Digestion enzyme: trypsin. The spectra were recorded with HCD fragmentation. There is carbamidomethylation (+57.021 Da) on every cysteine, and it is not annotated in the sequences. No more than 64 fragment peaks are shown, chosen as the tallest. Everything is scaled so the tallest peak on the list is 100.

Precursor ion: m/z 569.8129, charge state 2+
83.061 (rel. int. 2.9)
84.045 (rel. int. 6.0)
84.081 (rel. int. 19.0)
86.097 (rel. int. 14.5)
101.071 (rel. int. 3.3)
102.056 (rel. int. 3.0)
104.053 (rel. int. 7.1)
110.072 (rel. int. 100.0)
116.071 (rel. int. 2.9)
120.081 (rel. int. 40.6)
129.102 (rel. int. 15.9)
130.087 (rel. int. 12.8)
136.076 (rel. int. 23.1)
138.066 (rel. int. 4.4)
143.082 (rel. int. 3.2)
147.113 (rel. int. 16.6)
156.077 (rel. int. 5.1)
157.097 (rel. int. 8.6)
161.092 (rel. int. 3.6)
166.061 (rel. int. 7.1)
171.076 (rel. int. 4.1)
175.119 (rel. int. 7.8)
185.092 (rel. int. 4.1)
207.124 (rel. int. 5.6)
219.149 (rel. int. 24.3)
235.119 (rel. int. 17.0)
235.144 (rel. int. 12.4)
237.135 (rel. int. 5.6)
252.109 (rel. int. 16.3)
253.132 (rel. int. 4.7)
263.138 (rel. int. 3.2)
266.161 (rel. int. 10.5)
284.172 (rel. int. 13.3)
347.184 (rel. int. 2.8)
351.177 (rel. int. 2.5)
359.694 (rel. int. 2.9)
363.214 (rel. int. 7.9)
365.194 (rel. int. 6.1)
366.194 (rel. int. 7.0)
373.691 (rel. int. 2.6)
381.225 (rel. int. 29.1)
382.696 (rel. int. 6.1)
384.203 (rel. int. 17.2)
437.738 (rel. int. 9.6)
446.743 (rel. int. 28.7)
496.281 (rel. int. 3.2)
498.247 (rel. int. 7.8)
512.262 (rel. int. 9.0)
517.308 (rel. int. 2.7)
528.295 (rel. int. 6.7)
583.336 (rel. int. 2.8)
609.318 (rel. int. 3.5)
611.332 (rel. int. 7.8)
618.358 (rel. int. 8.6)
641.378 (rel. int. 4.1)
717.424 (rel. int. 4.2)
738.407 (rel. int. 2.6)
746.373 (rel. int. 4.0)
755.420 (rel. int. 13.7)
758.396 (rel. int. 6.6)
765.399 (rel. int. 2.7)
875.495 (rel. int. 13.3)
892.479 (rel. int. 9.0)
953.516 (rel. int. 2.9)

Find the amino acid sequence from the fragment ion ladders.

The precursor is at m/z 569.8129, its charge is 2+, and its neutral mass is 1137.611 Da.

y ions: C-terminus first, starting mass water plus a proton (19.018):
y1 147.113: +128.095 = K
y2 284.172: +137.059 = H
y3 381.225: +97.053 = P
y4 528.295: +147.070 = F
y5 641.378: +113.083 = L/I
y6 755.420: +114.042 = N
y7 892.479: +137.059 = H
Subtract the last y ion from the whole peptide (MH+): 246.14 = a gap (could be F + V, in either order)

b ions: N-terminus first, starting mass one proton (1.007):
b ion 384.203: +383.196 = an unread stretch
b ion 498.247: +114.044 = N
b ion 611.332: +113.085 = L/I
b ion 758.396: +147.064 = F
Step from the last b ion to MH+ less water: 362.21 = an unread stretch

What the steps support is (246.14 Da)HNLFPHK; they leave the rest open. L stands for leucine or isoleucine, which have the same mass.

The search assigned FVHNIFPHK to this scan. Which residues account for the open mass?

246.14 Da is FV, whose residues add up to 246.137.
Peptide mass: 1137.608 Da (calculated).

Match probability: 0.99
Fragment assignments: immonium K-NH3 at 84.081, immonium L/I at 86.097, immonium H at 110.072, immonium F at 120.081, y1-H2O at 129.102, y1-NH3 at 130.087, y1 at 147.113, internal-PH-CO at 207.124, a2 at 219.149, internal-PH at 235.119, internal-VH at 237.135, internal-HN at 252.109, y2-H2O at 266.161, y2 at 284.172, internal-VHN at 351.177, y3-H2O at 363.214, internal-HNI at 365.194, b3-H2O at 366.194, y3 at 381.225, b3 at 384.203, y7^2 at 446.743, y8^2 at 496.281, b4 at 498.247, internal-HNIF at 512.262, y4 at 528.295, a5 at 583.336, b5 at 611.332, y5 at 641.378, y6 at 755.420, b6 at 758.396, y7 at 892.479